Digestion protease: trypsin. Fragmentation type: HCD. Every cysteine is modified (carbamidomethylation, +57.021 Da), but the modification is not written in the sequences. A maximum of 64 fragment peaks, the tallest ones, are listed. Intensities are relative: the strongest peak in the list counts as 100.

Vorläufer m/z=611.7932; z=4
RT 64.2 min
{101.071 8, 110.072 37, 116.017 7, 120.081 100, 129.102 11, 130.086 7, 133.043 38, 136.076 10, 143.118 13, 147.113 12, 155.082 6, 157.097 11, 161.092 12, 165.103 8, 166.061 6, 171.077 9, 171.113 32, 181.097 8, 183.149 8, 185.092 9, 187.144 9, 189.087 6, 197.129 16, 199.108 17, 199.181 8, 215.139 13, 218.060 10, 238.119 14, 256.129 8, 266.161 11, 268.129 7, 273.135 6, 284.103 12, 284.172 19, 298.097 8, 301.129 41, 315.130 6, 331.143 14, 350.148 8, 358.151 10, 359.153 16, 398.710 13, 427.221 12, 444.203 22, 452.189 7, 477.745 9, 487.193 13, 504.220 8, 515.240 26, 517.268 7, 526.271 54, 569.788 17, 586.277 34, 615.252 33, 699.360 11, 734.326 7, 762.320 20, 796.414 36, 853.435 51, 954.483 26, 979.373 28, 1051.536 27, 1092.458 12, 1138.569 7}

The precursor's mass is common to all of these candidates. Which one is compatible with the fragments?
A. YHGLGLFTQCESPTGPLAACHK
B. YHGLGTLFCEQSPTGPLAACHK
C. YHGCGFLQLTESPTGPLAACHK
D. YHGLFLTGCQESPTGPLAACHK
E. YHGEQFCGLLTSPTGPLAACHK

E, sequence YHGEQFCGLLTSPTGPLAACHK. Matched b and y ions per candidate: 18 for A, 18 for B, 18 for C, 18 for D and 23 for E.

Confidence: 99%
Fragment assignments:
101.07 → Q immonium
110.07 → H immonium
120.08 → F immonium
129.10 → y1-H2O
130.09 → y1-NH3
133.04 → C(cam) immonium
136.08 → Y immonium
143.12 → int(GL-CO)
147.11 → y1
155.08 → int(GP)
157.10 → int(SP-CO)
161.09 → int(TS-CO)
171.08 → int(TS-H2O)
171.11 → int(GL)
181.10 → int(PT-H2O)
185.09 → int(SP)
187.14 → int(LT-CO)
189.09 → int(TS)
197.13 → int(LT-H2O)
199.11 → int(PT)
215.14 → int(LT)
218.06 → int(CG)
238.12 → int(PTG-H2O)
256.13 → int(PTG)
266.16 → y2-H2O
273.14 → a2
284.17 → y2
298.10 → int(CH)
301.13 → b2
315.13 → int(GEQ)
331.14 → int(CGL)
358.15 → b3
398.71 → y7^2
427.22 → y8^2
444.20 → y3
452.19 → int(HGEQ)
477.75 → y9^2
487.19 → b4
515.24 → y4
517.27 → y10-H2O^2
526.27 → y10^2
569.79 → y11^2
586.28 → y5
615.25 → b5
699.36 → y6
734.33 → a6
762.32 → b6
796.41 → y7
853.44 → y8
954.48 → y9
979.37 → b8
1051.54 → y10
1092.46 → b9
1138.57 → y11